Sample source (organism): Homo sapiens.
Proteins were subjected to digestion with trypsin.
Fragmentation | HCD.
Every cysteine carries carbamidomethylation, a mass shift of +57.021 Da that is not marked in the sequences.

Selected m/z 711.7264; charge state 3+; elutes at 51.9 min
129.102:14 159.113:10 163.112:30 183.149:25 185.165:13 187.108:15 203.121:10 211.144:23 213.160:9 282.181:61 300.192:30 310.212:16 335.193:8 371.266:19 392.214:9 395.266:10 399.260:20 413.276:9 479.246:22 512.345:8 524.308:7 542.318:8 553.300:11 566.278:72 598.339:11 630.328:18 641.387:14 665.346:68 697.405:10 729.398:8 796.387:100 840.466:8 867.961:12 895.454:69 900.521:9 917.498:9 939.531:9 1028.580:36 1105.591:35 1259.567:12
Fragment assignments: y3 +STK 335.193; y4 +G 392.214; y5 +S 479.246; y6 +S 566.278; y7 +V 665.346; y8 +M 796.387; y9 +V 895.454; y11 +PL 1105.591; y11(2+) 553.300; y16(2+) 867.961; y17(2+) +V 917.498; b2 +VS 187.108; b3 +L 300.192; b4 +V 399.260; b5 +L 512.345; b6 +E 641.387; b8 +KM 900.521; b9 +Q 1028.580; y1-H2O 129.102; b3-H2O 282.181; a2 159.113; a4 371.266; PL-CO internal 183.149; LV-CO internal 185.165; PL internal 211.144; LV internal 213.160; PLV internal 310.212; SLVL internal 413.276
Match: VSLVLEKMQPLVMVSSGSTK (almost certain, 99%)
Molecular formula: C93H165N23O29S2
Theoretical neutral mass: 2132.1585 Da
Error: -0.5 ppm
Bonds covered: 14 of 19
Protein: Cingulin (CGN, Q9P2M7)
Protein's organism: Homo sapiens